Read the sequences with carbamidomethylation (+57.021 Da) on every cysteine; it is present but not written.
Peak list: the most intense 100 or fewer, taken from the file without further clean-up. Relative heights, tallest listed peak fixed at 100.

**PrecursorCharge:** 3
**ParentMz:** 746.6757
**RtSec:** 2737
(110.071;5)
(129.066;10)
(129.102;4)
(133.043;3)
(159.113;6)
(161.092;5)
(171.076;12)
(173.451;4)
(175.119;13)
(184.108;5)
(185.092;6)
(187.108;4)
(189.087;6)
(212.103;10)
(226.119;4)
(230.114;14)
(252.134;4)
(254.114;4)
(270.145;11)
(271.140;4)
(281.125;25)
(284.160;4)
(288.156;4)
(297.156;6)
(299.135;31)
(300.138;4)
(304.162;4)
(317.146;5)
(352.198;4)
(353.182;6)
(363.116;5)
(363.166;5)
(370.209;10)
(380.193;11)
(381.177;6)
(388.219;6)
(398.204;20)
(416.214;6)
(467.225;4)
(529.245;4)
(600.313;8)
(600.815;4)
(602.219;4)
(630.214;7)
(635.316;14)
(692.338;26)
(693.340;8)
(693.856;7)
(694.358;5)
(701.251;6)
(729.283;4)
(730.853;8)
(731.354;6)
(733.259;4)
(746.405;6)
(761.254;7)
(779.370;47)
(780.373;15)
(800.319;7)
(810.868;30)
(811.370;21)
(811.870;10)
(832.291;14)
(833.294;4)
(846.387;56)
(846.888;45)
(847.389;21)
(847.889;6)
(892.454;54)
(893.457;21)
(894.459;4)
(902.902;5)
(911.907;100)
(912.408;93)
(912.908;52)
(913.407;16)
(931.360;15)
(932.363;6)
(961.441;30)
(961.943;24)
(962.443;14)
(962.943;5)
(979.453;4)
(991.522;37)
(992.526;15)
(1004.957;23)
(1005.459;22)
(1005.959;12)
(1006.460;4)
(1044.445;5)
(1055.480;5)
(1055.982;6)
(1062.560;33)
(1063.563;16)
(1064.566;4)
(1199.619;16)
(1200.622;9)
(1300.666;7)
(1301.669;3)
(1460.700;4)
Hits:
1. GATSVMACCTHAVLSGPAYER (prob. 0.99)
Molecular formula: C92H148N28O31S3 | Calculated monoisotopic mass: 2237.0027 Da | Explained intensity: 84% | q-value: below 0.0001 | From protein: Ribose-phosphate pyrophosphokinase (prs, A0AA86AJZ7) | Position in protein: 238-258 | Protein's organism: Sulfurospirillum multivorans | Measured neutral mass: 2237.005 Da
Explained peaks:
110.071  imm H
129.066  b2
133.043  imm C(cam)
159.113  internal-SV-28
161.092  internal-TS-28
171.076  internal-TS-18
175.119  y1
187.108  internal-SV
189.087  internal-TS
212.103  b3-18
226.119  internal-GPA
230.114  b3
270.145  internal-TSV-18
288.156  internal-TSV
299.135  b4-18
300.138  b4-18 M+1
304.162  y2
317.146  b4
363.116  internal-MAC
388.219  a5
398.204  b5-18
416.214  b5
467.225  y3
529.245  b6-18
600.313  y11^2+
600.815  y11^2+ M+1
635.316  y5
692.338  y6
693.340  y6 M+1
730.853  y13^2+
731.354  y13^2+ M+1
779.370  y7
780.373  y7 M+1
810.868  y14^2+
811.370  y14^2+ M+1
811.870  y14^2+ M+2
846.387  y15^2+
846.888  y15^2+ M+1
847.389  y15^2+ M+2
847.889  y15^2+ M+3
892.454  y8
893.457  y8 M+1
894.459  y8 M+2
902.902  y16-18^2+
911.907  y16^2+
912.408  y16^2+ M+1
912.908  y16^2+ M+2
913.407  y16^2+ M+3
961.441  y17^2+
961.943  y17^2+ M+1
962.443  y17^2+ M+2
962.943  y17^2+ M+3
991.522  y9
992.526  y9 M+1
1004.957  y18^2+
1005.459  y18^2+ M+1
1005.959  y18^2+ M+2
1006.460  y18^2+ M+3
1055.480  y19^2+
1055.982  y19^2+ M+1
1062.560  y10
1063.563  y10 M+1
1064.566  y10 M+2
1199.619  y11
1200.622  y11 M+1
1300.666  y12
1301.669  y12 M+1
1460.700  y13

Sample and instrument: The study's record names Sulfurospirillum multivorans and Sulfurospirillum cavolei NBRC 109482. Recorded for this sample: material: cells; extract: crude extract, short SDS gel cleanup. Proteolysis: trypsin. The mass spectrometer used was Orbitrap Fusion, with HCD as the fragmentation method.